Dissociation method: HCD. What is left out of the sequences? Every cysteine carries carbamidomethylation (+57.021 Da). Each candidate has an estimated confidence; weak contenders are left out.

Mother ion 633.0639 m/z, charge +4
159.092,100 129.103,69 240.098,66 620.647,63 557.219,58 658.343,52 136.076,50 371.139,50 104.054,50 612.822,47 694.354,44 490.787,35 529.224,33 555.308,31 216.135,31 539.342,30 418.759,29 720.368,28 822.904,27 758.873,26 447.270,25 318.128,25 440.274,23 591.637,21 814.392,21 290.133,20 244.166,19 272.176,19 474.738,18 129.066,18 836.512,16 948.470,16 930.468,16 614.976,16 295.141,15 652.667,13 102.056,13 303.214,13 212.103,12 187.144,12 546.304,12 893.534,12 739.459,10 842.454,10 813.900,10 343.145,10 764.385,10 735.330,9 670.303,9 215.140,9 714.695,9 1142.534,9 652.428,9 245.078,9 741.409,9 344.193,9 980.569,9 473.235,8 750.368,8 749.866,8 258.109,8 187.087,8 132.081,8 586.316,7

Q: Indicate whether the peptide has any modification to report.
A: Yes: cyclisation to pyroglutamate on the N-terminus.

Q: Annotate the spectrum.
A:
y2 +RK	303.214
y3 +H	440.274
y4 +V	539.342
y5 +I	652.428
y6 +S	739.459
y7 +P	836.512
y7++	418.759
y8 +G	893.534
y8++	447.270
y9 +S	980.569
y9++	490.787
y10++ +E	555.308
y11++ +D	612.822
y12++ +Y	694.354
y13++ +E	758.873
y14++ +Q	822.904
y15+++ +K	591.637
y16++ +S	930.468
y16+++	620.647
y17+++ +I	658.343
y18+++ +W	720.368
b2 +[Gln->pyro-Glu]-QQ	240.098
b3 +M	371.139
b4 +W	557.219
b5 +I	670.303
b9	1142.534
y1-H2O	129.103
y10-H2O++	546.304
y13-H2O++	749.866
y13-NH3++	750.368
y14-H2O++	813.900
y14-NH3++	814.392
a2	212.103
a3	343.145
a4	529.224
internal SK	216.135
internal DE	245.078
internal QE	258.109
internal MW-CO	290.133
internal MW	318.128
internal SKQ	344.193
internal SKQE	473.235
immonium E	102.056
immonium M	104.054
immonium Y	136.076
immonium W	159.092

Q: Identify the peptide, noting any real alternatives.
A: [Gln->pyro-Glu]-QQMWISKQEYDESGPSIVHRK, 0.99

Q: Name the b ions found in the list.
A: b2, b3, b4, b5 and b9.

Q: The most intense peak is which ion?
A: m/z 159.092 is identified as immonium W, representing the immonium ion of tryptophan.

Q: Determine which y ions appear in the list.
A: y2, y3, y4, y5, y6, y7, y8, y9, y10, y11, y12, y13, y14, y15, y16, y17 and y18.

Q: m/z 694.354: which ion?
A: m/z 694.354 is due to y12++, that is, the last 12 residues (YDESGPSIVHRK), charge 2+.